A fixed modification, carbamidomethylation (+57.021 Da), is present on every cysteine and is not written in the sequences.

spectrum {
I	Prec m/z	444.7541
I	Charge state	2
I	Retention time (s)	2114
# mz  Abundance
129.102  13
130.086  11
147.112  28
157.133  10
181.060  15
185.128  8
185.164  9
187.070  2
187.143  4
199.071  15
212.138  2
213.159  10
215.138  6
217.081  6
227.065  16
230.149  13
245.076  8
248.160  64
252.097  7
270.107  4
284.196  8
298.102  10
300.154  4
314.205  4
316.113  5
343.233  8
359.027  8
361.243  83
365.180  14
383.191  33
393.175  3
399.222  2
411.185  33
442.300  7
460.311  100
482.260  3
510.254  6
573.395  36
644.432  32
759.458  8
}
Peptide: EDALVLTK
Probability correct: 99%
Modified residues: none | Theoretical neutral mass: 887.4964 Da | Share of listed intensity explained: 84% | Protein's organism: Homo sapiens | Neutral mass: 887.494 Da | Order taken from the database: none
Peak identities:
129.102	y1-H2O
130.086	y1-NH3
147.112	y1
157.133	internal AL-CO
185.128	internal AL
185.164	internal LV-CO
187.070	internal DA
187.143	internal LT-CO
213.159	internal LV
215.138	internal LT
217.081	a2
227.065	b2-H2O
230.149	y2-H2O
245.076	b2
248.160	y2
284.196	internal ALV
298.102	b3-H2O
300.154	internal DAL
314.205	y6-NH3++
316.113	b3
343.233	y3-H2O
361.243	y3
399.222	internal DALV
411.185	b4-H2O
442.300	y4-H2O
460.311	y4
510.254	b5-H2O
573.395	y5
644.432	y6
759.458	y7

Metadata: Sample organism: Homo sapiens. The proteins underwent trypsin digestion. Fragmentation = HCD.